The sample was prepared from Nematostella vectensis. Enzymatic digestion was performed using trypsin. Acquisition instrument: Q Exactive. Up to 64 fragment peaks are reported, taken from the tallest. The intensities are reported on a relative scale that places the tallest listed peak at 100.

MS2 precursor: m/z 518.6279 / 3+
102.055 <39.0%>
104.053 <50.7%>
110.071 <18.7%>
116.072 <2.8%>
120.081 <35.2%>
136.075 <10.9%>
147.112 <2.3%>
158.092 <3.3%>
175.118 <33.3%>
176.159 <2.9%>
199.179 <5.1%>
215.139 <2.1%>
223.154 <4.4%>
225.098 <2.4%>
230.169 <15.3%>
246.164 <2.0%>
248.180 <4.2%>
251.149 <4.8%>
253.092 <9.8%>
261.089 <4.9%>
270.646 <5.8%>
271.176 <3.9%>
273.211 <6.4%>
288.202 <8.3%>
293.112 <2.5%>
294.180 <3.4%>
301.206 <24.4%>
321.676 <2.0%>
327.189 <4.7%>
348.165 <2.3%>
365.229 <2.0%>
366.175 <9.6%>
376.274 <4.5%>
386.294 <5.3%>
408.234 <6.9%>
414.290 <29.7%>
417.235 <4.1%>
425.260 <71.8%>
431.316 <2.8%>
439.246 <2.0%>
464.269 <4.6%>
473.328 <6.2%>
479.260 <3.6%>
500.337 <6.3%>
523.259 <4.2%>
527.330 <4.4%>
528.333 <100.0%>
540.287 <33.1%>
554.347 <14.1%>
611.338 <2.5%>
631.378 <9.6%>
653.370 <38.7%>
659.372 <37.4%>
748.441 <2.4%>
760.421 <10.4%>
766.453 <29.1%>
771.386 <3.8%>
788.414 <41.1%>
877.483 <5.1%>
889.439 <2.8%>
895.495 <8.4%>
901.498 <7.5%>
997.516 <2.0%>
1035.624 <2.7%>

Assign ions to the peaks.
528.33: b3
425.26: y3
104.05: imm M
788.41: b5
102.06: imm E
653.37: y5
659.37: b4
175.12: y1
540.29: y4
414.29: b2
766.45: y6
301.21: b1
110.07: imm H
230.17: cleaved tag
760.42: a5
253.09: DH internal
366.18: LDH internal
631.38: a4
895.50: y7
288.20: y2
901.50: b6
408.23: y3-NH3
273.21: a1
500.34: a3
270.65: y4++
386.29: a2
877.48: y7-H2O
261.09: ME internal
251.15: HI internal
327.19: y5++
223.15: HI-CO internal
523.26: y4-NH3
271.18: y2-NH3
771.39: b5-NH3
479.26: LLDH internal
158.09: y1-NH3
748.44: y6-H2O
225.10: DH-CO internal
439.25: y7-H2O++

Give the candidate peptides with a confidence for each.
#1 (+229.16)-ALNMELLDHIR (confidence 99%)

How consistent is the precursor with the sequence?
We calculate m/z 518.6272, so the error is +1.3 ppm.

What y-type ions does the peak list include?
y1, y2, y3, y4, y5, y6 and y7.